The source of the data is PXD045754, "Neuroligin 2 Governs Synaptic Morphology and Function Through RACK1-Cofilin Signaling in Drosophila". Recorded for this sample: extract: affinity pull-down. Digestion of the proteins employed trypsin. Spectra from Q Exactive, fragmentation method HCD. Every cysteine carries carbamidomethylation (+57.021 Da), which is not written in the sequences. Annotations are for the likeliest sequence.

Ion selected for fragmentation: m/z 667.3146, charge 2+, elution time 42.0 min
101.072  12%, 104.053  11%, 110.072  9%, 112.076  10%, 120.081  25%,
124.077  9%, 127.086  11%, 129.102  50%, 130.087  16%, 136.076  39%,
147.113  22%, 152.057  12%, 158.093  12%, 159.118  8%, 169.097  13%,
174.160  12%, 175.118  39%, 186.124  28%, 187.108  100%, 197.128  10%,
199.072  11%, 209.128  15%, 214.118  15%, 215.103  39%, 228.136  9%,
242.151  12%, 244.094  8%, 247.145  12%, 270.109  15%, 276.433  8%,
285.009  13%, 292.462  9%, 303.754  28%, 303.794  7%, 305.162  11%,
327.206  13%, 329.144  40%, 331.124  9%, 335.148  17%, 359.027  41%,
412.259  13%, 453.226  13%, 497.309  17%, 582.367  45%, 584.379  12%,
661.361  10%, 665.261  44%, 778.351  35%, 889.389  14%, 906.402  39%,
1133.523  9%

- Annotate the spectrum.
  175.12 is y1 +R; 335.15 is y2 +C; 665.26 is y5 +SNE; 778.35 is y6 +L; 906.40 is y7 +Q; 215.10 is b2 +DV; 329.14 is b3 +N; 158.09 is y1-NH3; 889.39 is y7-NH3; 187.11 is a2; 331.12 is int. SNE; 101.07 is immonium Q

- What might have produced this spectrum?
  DVNVQLSNECR (0.99)

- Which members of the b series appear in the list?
  b2 and b3.

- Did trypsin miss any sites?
  None.